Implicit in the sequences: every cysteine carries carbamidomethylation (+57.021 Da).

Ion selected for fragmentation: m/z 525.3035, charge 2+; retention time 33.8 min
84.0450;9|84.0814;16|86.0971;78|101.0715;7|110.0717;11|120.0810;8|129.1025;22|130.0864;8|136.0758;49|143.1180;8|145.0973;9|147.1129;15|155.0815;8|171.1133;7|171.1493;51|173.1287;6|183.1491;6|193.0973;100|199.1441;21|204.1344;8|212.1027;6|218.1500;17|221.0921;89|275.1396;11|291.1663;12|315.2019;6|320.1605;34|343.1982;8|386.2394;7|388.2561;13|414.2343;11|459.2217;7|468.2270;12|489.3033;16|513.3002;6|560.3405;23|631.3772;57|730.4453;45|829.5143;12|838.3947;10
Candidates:
  GYVVAATGLAK: 99%
Chemical formula: C48H80N12O14 | Explained intensity: 81% | Cleavages seen: 8 of 10 | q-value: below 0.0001 | Protein: Uncharacterized protein (PTTT1_LOCUS12726, A0A8J9S1X8) | Residues: 151-161
Interpreted peaks: 147.1129 = y1; 218.1500 = y2; 388.2561 = y4; 489.3033 = y5; 560.3405 = y6; 631.3772 = y7; 730.4453 = y8; 829.5143 = y9; 221.0921 = b2; 320.1605 = b3; 129.1025 = y1-H2O; 130.0864 = y1-NH3; 193.0973 = a2; 143.1180 = internal VA-CO; 171.1133 = internal VA; 171.1493 = internal VV-CO; 199.1441 = internal VV; 343.1982 = internal VAAT; 84.0814 = imm K-NH3; 86.0971 = imm L/I; 136.0758 = imm Y

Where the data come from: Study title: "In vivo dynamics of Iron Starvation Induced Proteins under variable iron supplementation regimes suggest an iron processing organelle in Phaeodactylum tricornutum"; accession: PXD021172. The analysed material came from Phaeodactylum tricornutum. Sample conditions: material: cells. Protein cleavage by trypsin. Note that the instrument was Q Exactive Plus.